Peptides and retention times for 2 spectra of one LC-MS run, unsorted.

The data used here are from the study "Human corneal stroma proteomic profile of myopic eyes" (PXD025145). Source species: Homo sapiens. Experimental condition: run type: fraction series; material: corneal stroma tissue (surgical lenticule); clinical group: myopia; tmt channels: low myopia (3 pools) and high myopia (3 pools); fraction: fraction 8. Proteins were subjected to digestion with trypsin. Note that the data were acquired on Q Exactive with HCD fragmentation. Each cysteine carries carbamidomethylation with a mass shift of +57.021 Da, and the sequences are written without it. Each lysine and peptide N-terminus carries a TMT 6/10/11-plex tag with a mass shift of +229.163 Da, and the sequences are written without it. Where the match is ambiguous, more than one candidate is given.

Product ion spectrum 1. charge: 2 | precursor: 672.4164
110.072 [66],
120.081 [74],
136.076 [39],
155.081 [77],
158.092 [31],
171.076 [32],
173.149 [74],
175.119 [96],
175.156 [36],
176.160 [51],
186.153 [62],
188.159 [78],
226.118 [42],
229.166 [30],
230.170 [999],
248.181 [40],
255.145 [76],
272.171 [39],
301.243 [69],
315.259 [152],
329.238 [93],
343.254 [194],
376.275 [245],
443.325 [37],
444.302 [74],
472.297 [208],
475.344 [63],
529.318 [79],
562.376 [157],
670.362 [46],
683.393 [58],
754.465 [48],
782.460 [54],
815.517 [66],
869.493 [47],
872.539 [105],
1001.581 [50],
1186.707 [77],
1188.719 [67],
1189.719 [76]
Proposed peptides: {"LEGPGVSVK": "very high"}
Peak labels:
| m/z | ion |
|---|---|
| 376.275 | y1 |
| 475.344 | y2 |
| 562.376 | y3 |
| 815.517 | y6 |
| 872.539 | y7 |
| 1001.581 | y8 |
| 343.254 | b1 |
| 472.297 | b2 |
| 529.318 | b3 |
| 683.393 | b5 |
| 782.460 | b6 |
| 869.493 | b7 |
| 315.259 | a1 |
| 444.302 | a2 |
| 754.465 | a6 |
| 230.170 | tag ion |
Eluted at 42.8 min

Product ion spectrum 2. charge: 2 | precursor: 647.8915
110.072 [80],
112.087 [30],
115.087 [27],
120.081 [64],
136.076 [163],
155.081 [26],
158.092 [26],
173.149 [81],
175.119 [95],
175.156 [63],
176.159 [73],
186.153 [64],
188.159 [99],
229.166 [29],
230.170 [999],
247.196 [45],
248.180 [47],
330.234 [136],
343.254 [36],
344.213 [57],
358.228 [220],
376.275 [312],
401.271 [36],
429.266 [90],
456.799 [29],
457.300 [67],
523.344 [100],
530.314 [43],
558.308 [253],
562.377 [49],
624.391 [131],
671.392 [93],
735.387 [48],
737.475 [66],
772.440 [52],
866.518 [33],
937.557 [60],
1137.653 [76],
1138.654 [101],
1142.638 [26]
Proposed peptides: {"QAEITFK": "very high"}
Peak labels:
| m/z | ion |
|---|---|
| 376.275 | y1 |
| 523.344 | y2 |
| 624.391 | y3 |
| 737.475 | y4 |
| 866.518 | y5 |
| 937.557 | y6 |
| 358.228 | b1 |
| 429.266 | b2 |
| 558.308 | b3 |
| 671.392 | b4 |
| 772.440 | b5 |
| 330.234 | a1 |
| 401.271 | a2 |
| 530.314 | a3 |
| 120.081 | imm F |
| 230.170 | tag ion |
Eluted at 42.7 min